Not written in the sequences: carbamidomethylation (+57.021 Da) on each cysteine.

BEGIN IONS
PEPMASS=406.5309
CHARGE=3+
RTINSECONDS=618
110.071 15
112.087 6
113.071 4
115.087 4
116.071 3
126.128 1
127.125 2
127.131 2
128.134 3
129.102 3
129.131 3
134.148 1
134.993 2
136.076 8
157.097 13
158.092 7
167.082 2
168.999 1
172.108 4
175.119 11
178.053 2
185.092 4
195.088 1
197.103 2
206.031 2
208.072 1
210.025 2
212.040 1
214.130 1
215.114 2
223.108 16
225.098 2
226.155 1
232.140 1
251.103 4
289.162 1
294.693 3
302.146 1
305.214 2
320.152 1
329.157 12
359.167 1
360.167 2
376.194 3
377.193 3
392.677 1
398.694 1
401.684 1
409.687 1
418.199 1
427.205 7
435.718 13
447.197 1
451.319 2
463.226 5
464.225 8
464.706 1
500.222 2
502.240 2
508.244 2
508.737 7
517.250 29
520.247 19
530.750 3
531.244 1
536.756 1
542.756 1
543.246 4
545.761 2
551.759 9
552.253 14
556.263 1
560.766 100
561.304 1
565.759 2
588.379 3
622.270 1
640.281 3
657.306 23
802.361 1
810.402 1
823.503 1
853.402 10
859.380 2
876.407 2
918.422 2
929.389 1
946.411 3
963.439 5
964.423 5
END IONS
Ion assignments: y(1) +R = 175.119, y(2) +G = 232.140, y(4) +GS = 376.194, y(5) +S = 463.226, y(6) +G = 520.247, y(7) +H = 657.306, y(7)++ = 329.157, y(9)++ +GR = 435.718, y(10)++ +Y = 517.250, y(11)++ +S = 560.766, b(2) +PS = 185.092, y(1)-NH3 = 158.092, y(2)-H2O = 214.130, y(2)-NH3 = 215.114, y(3)-NH3 = 302.146, y(4)-NH3 = 359.167, y(6)-H2O = 502.240, y(7)-NH3 = 640.281, y(7)-H2O++ = 320.152, y(8)-NH3++ = 398.694, y(9)-NH3 = 853.402, y(9)-NH3++ = 427.205, y(10)-H2O++ = 508.244, y(10)-NH3++ = 508.737, y(11)-H2O++ = 551.759, y(11)-NH3++ = 552.253, b(2)-H2O = 167.082, a(2) = 157.097, int(HG) = 195.088, int(SY-CO) = 223.108, int(SY) = 251.103, int(YGR) = 377.193, int(SYGR) = 464.225, immonium H = 110.071, immonium R-NH3 = 112.087, immonium Y = 136.076
Call: PSYGRHGSGSGR
Match probability: 0.99
Runners-up: none
PTMs: none
Formula: C49H76N20O17

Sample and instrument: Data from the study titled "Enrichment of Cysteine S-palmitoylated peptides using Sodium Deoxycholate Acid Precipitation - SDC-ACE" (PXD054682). Species in the dataset: Acyrthosiphon pisum and Mus musculus. Experimental condition: material: tissue membrane protein fraction (pooled TMT mix of six tissues); tmt channels: kidney, heart, brain, liver, brown adipose tissue, white adipose tissue (2 replicates each), tissue mixture; extract: SDC-ACE enriched de-palmitoylated peptides; method: TMTpro labelling, high pH RP fractionation, Orbitrap Exploris 480, HCD; fraction: high pH fraction 03. The peptides come from proteins digested with trypsin. Precursor fragmentation: HCD.